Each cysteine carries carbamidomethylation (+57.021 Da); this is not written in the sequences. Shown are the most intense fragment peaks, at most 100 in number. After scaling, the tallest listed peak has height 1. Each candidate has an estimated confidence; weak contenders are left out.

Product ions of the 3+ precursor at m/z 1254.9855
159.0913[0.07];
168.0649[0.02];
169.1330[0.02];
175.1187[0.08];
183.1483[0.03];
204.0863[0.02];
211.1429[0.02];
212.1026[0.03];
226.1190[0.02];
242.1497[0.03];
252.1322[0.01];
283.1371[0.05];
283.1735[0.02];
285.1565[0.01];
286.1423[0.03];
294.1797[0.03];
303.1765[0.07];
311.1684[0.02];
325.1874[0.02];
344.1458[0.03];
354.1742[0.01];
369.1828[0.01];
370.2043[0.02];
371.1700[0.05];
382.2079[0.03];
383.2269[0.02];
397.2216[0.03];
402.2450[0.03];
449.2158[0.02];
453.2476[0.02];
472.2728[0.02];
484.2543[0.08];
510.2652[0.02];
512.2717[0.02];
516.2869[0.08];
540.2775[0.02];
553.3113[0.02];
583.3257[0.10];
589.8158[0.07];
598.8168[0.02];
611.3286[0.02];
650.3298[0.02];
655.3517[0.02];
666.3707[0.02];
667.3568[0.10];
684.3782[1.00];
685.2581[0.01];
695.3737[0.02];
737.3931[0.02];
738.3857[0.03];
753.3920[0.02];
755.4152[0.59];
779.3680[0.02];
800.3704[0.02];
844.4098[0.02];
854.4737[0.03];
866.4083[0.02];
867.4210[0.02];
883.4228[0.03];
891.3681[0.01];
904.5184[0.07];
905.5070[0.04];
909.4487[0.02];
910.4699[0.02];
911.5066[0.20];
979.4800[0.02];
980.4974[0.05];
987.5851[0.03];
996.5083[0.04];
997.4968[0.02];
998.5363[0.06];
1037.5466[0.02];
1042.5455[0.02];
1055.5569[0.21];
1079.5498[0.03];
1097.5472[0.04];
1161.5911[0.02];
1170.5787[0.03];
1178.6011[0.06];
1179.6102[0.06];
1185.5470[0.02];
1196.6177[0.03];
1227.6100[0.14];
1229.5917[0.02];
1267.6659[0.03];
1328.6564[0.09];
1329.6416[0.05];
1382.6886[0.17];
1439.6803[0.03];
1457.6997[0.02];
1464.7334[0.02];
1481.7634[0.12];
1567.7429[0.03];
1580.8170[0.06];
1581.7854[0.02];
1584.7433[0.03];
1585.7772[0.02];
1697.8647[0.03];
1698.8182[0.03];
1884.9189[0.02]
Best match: SPWLVGNELTVADVVLWSVLQQTGDGSGVAPANVQR [99%]
Modified residues: none
Molecular formula: C167H264N46O53
Calculated monoisotopic mass: 3761.9377 Da
Matched intensity: 77%
Source protein: Aminoacyl tRNA synthase complex-interacting multifunctional protein 2 (AIMP2, Q9WVM7)
Species: Cricetulus griseus
Precursor neutral mass: 3761.935 Da
Peak labels: 159.0913: immonium W, 175.1187: y1, 242.1497: internal LQ, 283.1371: internal PAN, 285.1565: internal ANV, 303.1765: y2, 325.1874: internal GVAP, 354.1742: internal APAN, 371.1700: b3, 382.2079: internal PANV, 397.2216: internal PWL, 402.2450: y3, 484.2543: b4, 510.2652: internal PANVQ, 516.2869: y4, 553.3113: internal PWLVG, 583.3257: b5, 667.3568: y6-17, 684.3782: y6, 738.3857: y7-17, 755.4152: y7, 854.4737: y8, 866.4083: b8-17, 883.4228: b8, 911.5066: y9, 979.4800: b9-17, 996.5083: b9, 998.5363: y10, 1037.5466: y11-18, 1055.5569: y11, 1079.5498: b10-18, 1097.5472: b10, 1170.5787: y12, 1178.6011: b11-18, 1179.6102: b11-17, 1196.6177: b11, 1227.6100: y13, 1267.6659: b12, 1328.6564: y14, 1382.6886: b13, 1439.6803: y15-17, 1464.7334: b14-17, 1481.7634: b14, 1567.7429: y16-17, 1580.8170: b15, 1581.7854: y31-18(2+), 1584.7433: y16, 1697.8647: y17

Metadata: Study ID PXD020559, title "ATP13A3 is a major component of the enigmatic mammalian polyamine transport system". Taxon: Cricetulus griseus. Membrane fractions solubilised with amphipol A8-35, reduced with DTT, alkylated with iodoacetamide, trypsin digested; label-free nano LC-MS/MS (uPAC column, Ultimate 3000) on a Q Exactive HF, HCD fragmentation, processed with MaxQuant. Experimental condition: strain: CHO cells; material: cells; extract: membrane fraction. The protease used was trypsin. MS used: Q Exactive HF. Processing: isotope clusters collapsed and converted to charge 1; other peaks left as measured.